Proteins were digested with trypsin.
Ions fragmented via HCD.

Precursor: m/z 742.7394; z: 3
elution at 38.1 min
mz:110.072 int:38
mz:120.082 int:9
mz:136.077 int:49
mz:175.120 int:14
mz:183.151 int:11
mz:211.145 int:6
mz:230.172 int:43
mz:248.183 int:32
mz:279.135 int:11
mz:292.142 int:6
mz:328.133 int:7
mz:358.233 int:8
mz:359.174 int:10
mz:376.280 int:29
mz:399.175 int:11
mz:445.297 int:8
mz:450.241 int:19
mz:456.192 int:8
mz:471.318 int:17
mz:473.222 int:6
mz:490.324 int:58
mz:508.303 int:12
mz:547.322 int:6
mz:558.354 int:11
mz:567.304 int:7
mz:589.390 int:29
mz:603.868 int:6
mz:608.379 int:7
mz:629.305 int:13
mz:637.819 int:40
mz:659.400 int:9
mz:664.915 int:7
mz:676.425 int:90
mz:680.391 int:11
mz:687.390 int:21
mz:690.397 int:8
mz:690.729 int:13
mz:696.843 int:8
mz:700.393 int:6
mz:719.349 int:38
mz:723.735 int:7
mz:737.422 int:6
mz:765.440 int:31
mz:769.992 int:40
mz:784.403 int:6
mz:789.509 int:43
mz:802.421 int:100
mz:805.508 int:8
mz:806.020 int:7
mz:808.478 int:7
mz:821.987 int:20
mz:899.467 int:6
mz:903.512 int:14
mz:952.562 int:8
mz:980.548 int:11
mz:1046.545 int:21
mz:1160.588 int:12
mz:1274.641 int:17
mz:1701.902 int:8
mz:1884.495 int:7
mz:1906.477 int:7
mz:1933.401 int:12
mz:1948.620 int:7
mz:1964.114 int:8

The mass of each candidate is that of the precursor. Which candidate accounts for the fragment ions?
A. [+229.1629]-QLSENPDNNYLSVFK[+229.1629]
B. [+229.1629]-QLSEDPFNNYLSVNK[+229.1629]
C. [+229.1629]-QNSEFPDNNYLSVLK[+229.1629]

[+229.1629]-QLSEDPFNNYLSVNK[+229.1629], choice B.

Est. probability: 0.99
Peak identities: 120.082 immonium F | 136.077 immonium Y | 230.172 tag ion | 358.233 b1 | 359.174 internal PFN | 376.280 y1 | 471.318 b2 | 473.222 internal PFNN | 490.324 y2 | 558.354 b3 | 589.390 y3 | 659.400 y4-NH3 | 676.425 y4 | 687.390 b4 | 784.403 b5-H2O | 789.509 y5 | 802.421 b5 | 899.467 b6 | 952.562 y6 | 1046.545 b7 | 1160.588 b8 | 1274.641 b9